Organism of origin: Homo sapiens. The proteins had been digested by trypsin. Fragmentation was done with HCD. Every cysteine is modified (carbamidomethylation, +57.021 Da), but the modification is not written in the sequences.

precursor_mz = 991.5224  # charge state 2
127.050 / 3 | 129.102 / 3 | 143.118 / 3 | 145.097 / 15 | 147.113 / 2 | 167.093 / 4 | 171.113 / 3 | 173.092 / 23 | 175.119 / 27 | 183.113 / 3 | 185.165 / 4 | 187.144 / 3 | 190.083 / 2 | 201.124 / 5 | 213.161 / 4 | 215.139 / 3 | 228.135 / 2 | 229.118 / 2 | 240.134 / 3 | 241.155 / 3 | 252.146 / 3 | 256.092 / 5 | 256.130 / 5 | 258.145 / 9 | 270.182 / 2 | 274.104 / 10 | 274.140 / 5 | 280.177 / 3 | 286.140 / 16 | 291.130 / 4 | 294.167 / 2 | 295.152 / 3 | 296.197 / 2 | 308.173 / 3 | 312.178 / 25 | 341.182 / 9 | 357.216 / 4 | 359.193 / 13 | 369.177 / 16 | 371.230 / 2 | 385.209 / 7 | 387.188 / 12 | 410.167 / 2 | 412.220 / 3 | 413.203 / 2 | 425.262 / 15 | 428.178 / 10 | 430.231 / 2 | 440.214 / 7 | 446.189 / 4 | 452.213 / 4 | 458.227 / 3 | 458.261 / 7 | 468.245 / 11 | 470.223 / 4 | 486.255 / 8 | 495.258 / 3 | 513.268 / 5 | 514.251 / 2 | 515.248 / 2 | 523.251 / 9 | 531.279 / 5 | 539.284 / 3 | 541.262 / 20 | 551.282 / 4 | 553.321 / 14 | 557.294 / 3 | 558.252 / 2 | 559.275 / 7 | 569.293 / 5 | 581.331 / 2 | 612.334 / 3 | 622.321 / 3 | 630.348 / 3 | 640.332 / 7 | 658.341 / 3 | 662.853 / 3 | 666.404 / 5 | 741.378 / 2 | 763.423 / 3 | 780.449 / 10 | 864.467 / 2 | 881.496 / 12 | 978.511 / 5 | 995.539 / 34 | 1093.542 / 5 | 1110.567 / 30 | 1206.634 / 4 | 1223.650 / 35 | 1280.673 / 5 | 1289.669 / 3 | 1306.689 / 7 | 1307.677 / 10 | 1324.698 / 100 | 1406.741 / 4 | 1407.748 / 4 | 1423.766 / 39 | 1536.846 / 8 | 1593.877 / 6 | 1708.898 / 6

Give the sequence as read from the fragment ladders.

Since the precursor at m/z 991.5224 has charge 2+, its neutral mass is 1981.030 Da.

Reading from the C-terminal end, the y series starts at water plus a proton (19.018):
y1 175.119: +156.101 = R
y2 312.178: +137.059 = H
y3 425.262: +113.084 = L/I
y4 553.321: +128.059 = Q
y5 666.404: +113.083 = L/I
y6 780.449: +114.045 = N
y7 881.496: +101.047 = T
y8 995.539: +114.043 = N
y9 1110.567: +115.028 = D
y10 1223.650: +113.083 = L/I
y11 1324.698: +101.048 = T
y12 1423.766: +99.068 = V
y13 1536.846: +113.080 = L/I
y14 1593.877: +57.031 = G
y15 1708.898: +115.021 = possibly D
Subtracting the last y ion from MH+: 273.14 = an unresolved gap

b ladder, read from the N-terminal end, beginning with a proton (1.007):
b2 173.092: +172.085 = possibly A + T
b3 274.140: +101.048 = T
b5 446.189: +172.049 = possibly D + G
b6 559.275: +113.086 = L/I
b7 658.341: +99.066 = V

Putting the steps together: [gap 172.085]T[gap 115.021]GLVTLDNTNLQLHR. This is not a full sequence. I and L are not distinguished.

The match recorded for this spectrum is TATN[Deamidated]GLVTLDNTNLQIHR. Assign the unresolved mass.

172.085: TA, 172.085 by calculation
115.021: N[Deamidated], 115.027 by calculation
The whole peptide comes to 1981.023 Da, against 1981.030 measured.

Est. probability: 99%
Matched peaks: 1324.698: y11, 1423.766: y12, 1223.650: y10, 995.539: y8, 1110.567: y9, 175.119: y1, 312.178: y2, 173.092: b2, 541.262: b6-H2O, 286.140: N[Deamidated]GL internal, 425.262: y3, 145.097: a2, 553.321: y4, 387.188: TN[Deamidated]GL internal, 881.496: y7, 428.178: b5-H2O, 1307.677: y11-NH3, 780.449: y6, 274.104: TN[Deamidated]G internal, 1536.846: y13, 385.209: N[Deamidated]GLV internal, 559.275: b6, 640.332: b7-H2O, 1306.689: y11-H2O, 1593.877: y14, 1708.898: y15, 531.279: a6, 1093.542: y9-NH3, 666.404: y5, 978.511: y8-NH3, 256.130: b3-H2O, 201.124: VT internal, 274.140: b3, 256.092: TN[Deamidated]G-H2O internal, 446.189: b5, 1206.634: y10-NH3, 1407.748: y12-NH3 isotope, 1406.741: y12-NH3, 185.165: LV-CO internal, 213.161: LV internal, 187.144: TL-CO internal, 215.139: TL internal, 662.853: y11++, 763.423: y6-NH3, 143.118: GL-CO internal, 612.334: y10++, 183.113: VT-H2O internal, 658.341: b7, 295.152: y2-NH3, 171.113: GL internal, 630.348: a7, 228.135: NL internal, 371.230: GLVT internal, 864.467: y7-NH3, 294.167: y2-H2O, 229.118: LD internal, 270.182: GLV internal, 741.378: b8-H2O